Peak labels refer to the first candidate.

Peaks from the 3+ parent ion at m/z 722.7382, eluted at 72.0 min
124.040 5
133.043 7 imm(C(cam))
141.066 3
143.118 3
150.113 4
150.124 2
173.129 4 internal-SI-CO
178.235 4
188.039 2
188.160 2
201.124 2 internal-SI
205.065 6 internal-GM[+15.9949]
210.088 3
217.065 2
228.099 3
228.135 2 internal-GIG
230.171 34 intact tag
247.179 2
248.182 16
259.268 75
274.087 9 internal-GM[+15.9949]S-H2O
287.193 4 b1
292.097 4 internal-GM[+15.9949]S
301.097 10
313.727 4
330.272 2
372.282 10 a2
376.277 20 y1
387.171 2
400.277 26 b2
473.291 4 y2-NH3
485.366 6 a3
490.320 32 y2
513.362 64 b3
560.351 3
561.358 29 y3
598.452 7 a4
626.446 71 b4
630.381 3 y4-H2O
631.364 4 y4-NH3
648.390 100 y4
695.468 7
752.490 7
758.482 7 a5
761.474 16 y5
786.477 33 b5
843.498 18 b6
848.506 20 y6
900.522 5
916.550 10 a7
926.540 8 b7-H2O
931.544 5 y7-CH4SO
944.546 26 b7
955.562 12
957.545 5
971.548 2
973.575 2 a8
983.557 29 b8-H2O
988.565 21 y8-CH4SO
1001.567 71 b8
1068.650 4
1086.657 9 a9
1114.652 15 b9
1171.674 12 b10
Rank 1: [+229.1629]-GILIC[+57.0215]GTGIGM[+15.9949]SISANK[+229.1629]
Conf.: near certain
Calculated monoisotopic mass: 2165.1954 Da; Intensity explained: 80%; Backbone bonds with an ion: 16 of 16; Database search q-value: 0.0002; Organism: Bacillus subtilis; Observed mass: 2165.193 Da

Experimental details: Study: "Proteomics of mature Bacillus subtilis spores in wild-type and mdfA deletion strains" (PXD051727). The sample originates from Bacillus subtilis PY79. Conditions of this sample: strain: PY79; material: mature spores; extract: high pH reversed-phase peptide fraction; fraction: 8. Digestion was done with trypsin. Mass spectrometer: Orbitrap Fusion.